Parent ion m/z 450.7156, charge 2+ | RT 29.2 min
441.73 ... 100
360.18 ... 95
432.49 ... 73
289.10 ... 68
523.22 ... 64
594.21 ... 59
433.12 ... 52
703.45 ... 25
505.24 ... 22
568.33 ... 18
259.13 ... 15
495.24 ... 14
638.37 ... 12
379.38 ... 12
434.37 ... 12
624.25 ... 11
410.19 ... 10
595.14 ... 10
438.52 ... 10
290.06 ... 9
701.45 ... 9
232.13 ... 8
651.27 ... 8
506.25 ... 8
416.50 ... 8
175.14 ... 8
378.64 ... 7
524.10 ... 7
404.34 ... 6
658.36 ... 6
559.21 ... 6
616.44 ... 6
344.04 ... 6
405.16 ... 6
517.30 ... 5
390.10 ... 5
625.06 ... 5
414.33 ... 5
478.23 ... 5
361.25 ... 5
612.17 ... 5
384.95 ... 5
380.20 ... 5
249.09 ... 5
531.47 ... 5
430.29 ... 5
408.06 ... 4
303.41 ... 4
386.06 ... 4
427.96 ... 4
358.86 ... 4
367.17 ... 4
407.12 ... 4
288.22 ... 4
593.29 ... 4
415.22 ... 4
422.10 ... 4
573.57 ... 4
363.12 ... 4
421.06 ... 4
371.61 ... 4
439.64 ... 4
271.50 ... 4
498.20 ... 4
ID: EFTYAGGR
Confidence: 99%
Other contenders: nothing close
Calculated monoisotopic mass: 899.4137 Da
Bonds covered: 6 of 7
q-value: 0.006
Precursor neutral mass: 899.417 Da
Residues the ladder does not order: E1-F2
Peak identities:
175.14	y1
232.13	y2
249.09	a2
259.13	b2-H2O
289.10	y3
360.18	y4
361.25	y4 13C
441.73	parent-H2O++
505.24	y5-H2O
523.22	y5
524.10	y5 13C
594.21	b5-H2O
595.14	b5-H2O 13C
612.17	b5
624.25	y6
625.06	y6 13C
651.27	b6-H2O

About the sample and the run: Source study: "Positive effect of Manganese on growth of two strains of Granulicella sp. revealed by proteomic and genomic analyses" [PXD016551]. Sample species: Granulicella sp. Sample conditions: strain: 5B5; genome: CP046444; material: cells (cytosolic protein extract); time: day 4 of growth; medium: PSYL5 medium. Protease used: trypsin. Setup: LTQ Orbitrap Velos, CID. MS2 resolution: low (0.5 m/z tolerance).